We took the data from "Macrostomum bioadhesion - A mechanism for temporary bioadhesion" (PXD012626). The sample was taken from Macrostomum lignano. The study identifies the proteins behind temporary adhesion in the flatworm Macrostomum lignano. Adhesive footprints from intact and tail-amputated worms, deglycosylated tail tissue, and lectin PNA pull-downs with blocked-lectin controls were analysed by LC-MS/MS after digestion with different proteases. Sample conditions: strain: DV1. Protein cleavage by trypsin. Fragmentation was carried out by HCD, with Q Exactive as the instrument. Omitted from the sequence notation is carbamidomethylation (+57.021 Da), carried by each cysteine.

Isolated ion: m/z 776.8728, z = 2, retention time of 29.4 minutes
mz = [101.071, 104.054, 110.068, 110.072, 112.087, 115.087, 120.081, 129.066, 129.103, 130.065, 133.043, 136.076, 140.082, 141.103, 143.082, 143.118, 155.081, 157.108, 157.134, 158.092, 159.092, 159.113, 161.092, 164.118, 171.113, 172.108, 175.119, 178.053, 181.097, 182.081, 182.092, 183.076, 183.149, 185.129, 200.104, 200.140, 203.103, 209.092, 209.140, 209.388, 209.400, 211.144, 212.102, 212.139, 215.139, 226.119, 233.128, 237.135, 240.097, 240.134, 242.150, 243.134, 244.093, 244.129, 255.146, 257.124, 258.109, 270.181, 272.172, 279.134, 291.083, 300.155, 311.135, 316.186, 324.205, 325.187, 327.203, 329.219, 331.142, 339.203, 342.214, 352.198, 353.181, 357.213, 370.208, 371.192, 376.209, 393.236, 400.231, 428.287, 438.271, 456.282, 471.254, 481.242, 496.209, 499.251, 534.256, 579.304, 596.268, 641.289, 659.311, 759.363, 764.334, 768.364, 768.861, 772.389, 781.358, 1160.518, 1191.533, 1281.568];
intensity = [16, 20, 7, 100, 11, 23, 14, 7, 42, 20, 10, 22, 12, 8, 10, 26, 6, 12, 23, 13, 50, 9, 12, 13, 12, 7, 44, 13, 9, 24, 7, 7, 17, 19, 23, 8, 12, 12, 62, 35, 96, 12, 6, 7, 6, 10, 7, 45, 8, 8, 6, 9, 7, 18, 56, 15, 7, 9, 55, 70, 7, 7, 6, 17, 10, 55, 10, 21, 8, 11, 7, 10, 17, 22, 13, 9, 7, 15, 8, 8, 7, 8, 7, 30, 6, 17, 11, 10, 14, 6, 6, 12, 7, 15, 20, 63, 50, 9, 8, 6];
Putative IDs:
  HVRGESDWWQPR (almost certain)
Calculated monoisotopic mass: 1551.7331 Da; Precursor error: -1.3 ppm; Intensity explained: 37%; Precursor neutral mass: 1551.731 Da; Peptide ends: one end was not made by the enzyme
Annotated peaks: imm Q = 101.071, imm H = 110.072, imm R-NH3 = 112.087, y1-H2O = 157.108, y1-NH3 = 158.092, imm W = 159.092, y1 = 175.119, a2 = 209.140, b2 = 237.135, y2-NH3 = 255.146, y2 = 272.172, b3-NH3 = 376.209, b3 = 393.236, y3 = 400.231, b5 = 579.304, b10^2+ = 641.289, b7-NH3 = 764.334, parent-NH3^2+ = 768.364, parent-NH3^2+ isotope = 768.861, y5 = 772.389, b7 = 781.358, y9 = 1160.518, b10 = 1281.568